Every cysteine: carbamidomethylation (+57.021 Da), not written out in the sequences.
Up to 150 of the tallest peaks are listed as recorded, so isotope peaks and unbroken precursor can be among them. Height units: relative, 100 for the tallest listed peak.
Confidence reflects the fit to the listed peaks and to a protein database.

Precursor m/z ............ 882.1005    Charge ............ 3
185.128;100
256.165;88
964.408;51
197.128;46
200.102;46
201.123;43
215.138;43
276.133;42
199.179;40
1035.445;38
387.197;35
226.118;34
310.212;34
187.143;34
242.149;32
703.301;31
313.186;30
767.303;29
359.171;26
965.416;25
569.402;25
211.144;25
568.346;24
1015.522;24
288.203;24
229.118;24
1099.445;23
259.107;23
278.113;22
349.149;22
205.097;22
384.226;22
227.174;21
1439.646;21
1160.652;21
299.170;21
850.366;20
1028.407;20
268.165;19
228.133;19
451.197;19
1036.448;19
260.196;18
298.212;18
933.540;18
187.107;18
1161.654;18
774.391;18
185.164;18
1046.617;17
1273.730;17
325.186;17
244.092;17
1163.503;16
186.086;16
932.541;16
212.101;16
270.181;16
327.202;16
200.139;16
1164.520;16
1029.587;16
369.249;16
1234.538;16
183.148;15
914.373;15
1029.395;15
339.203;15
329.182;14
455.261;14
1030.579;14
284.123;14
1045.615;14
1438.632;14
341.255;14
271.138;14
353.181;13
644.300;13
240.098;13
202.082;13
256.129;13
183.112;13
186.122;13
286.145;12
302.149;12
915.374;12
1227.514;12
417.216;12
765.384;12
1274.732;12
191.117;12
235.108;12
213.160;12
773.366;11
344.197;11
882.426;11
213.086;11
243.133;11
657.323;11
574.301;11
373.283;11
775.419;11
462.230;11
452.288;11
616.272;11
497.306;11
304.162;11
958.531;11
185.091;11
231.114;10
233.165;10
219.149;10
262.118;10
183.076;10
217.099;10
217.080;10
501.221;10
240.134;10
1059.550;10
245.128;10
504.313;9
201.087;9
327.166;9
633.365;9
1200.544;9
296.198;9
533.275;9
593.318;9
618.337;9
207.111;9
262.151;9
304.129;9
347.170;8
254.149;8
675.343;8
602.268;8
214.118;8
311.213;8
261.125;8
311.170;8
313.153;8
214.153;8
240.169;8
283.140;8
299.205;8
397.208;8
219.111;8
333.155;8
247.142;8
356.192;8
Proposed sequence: LAAIQALYNALGFAQANFSNDM[Oxidation]ER (99%)
Mods: oxidation on M22
Elemental formula: C116H178N32O37S
Precursor neutral mass: 2643.280 Da
Residues whose order the peaks leave open: L1-A2, L7-N9, L11-A14, S19-D21, E23-R24
Assignments: 185.128 [b2], 217.099 [y3-H2O^2], 256.165 [b3], 304.162 [y2], 341.255 [a4], 369.249 [b4], 387.197 [y3-CH4SO], 451.197 [y3], 497.306 [b5], 568.346 [b6], 616.272 [y5-CH4SO], 703.301 [y6-CH4SO], 767.303 [y6], 850.366 [y7-CH4SO], 914.373 [y7], 915.374 [y7 M+1], 958.531 [b9], 964.408 [y8-CH4SO], 965.416 [y8-CH4SO M+1], 1028.407 [y8], 1029.587 [b10], 1035.445 [y9-CH4SO], 1036.448 [y9-CH4SO M+1], 1099.445 [y9], 1163.503 [y10-CH4SO], 1227.514 [y10], 1234.538 [y11-CH4SO], 1438.632 [y13-CH4SO], 1439.646 [y13-CH4SO M+1]

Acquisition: Digestion of the proteins employed trypsin. Ions fragmented via HCD.